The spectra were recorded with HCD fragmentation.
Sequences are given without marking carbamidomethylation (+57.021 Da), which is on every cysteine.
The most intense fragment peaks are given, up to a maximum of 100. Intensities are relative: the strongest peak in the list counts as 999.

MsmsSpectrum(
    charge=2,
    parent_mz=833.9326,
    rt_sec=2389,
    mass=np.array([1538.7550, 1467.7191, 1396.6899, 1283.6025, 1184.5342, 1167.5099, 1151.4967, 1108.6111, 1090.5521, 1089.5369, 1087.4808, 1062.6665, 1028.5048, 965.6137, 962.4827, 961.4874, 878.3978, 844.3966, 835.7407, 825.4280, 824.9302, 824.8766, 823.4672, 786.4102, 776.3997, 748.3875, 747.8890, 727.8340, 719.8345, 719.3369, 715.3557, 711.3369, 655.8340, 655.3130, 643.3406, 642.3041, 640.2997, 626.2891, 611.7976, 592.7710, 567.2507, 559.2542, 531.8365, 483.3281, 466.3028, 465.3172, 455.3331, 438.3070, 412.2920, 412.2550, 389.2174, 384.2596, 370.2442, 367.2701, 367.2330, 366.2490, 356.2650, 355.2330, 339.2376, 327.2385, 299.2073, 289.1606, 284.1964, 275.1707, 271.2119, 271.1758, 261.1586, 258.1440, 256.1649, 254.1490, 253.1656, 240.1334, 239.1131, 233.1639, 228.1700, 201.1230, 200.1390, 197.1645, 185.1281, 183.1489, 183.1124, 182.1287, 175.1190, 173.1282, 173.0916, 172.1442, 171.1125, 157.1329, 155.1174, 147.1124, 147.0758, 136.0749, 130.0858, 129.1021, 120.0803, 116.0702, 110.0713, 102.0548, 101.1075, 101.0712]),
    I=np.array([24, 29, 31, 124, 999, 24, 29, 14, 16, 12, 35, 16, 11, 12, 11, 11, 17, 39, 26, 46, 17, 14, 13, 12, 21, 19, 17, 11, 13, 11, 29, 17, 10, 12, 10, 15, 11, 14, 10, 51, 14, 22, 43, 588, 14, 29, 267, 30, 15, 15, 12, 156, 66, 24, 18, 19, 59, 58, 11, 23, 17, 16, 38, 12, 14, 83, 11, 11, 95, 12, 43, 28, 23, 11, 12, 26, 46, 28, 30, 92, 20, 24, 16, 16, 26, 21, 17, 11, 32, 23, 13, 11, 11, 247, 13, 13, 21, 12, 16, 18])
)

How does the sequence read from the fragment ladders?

Converting the precursor at m/z 833.9326 (2+) to neutral mass gives 1665.851 Da.

y ladder from the C-terminus, baseline water + proton = 19.018:
y1 116.0702: +97.0524 = P
y2 173.0916: +57.0214 = G
y(n) 559.2542: +386.1626 = a stretch that the mass alone does not identify
y(n) 715.3557: +156.1015 = R
y(n) 844.3966: +129.0409 = E
y(n) 1087.4808: +243.0842 = a gap (could be D + Q, or E + N, or G + W, in either order)
y(n) 1184.5342: +97.0534 = P
y(n) 1283.6025: +99.0683 = V
y(n) 1396.6899: +113.0874 = L/I
y(n) 1467.7191: +71.0292 = A
y(n) 1538.7550: +71.0359 = A
From the end of the y ladder to the whole peptide (MH+): 128.10 = K

Here is the b series, read from the N-terminus and starting from a proton (1.007):
b2 200.1390: +199.1317 = a gap (could be A + K, in either order)
b3 271.1758: +71.0368 = A
b4 384.2596: +113.0838 = L/I
b5 483.3281: +99.0685 = V
b(n) 823.4672: +340.1391 = a stretch that the mass alone does not identify
b(n) 1108.6111: +285.1439 = a gap (could be E + R, or V + W, in either order)

The steps fix KAALVP<243.0842>ER<386.1626>GP, where a mass stands for residues that they leave open. L = Leu or Ile.

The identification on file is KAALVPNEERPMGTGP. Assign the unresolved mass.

NE weighs 243.086, for the gap of 243.0842.
PMGT weighs 386.162, for the gap of 386.1626.
Peptide mass: 1665.851 Da (calculated).

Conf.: confident, 99%
Marked peaks: 101.1075 a1, 102.0548 immonium E, 116.0702 y1, 157.1329 int. AL-CO, 172.1442 a2, 173.0916 y2, 182.1287 b2-H2O, 183.1124 b2-NH3, 185.1281 int. AL, 200.1390 b2, 253.1656 b3-H2O, 254.1490 b3-NH3, 256.1649 int. AAL, 271.1758 b3, 284.1964 int. ALV, 355.2330 int. AALV, 356.2650 a4, 366.2490 b4-H2O, 367.2330 b4-NH3, 384.2596 b4, 455.3331 a5, 465.3172 b5-H2O, 466.3028 b5-NH3, 483.3281 b5, 559.2542 y6, 592.7710 y11++, 626.2891 int. PNEER, 642.3041 y12++, 715.3557 y7, 747.8890 b14++, 748.3875 b14++ iso1, 776.3997 b15++, 823.4672 b8, 824.9302 precursor-H2O++, 844.3966 y8, 1087.4808 y10, 1108.6111 b10, 1167.5099 y11-NH3, 1184.5342 y11, 1283.6025 y12, 1396.6899 y13, 1467.7191 y14, 1538.7550 y15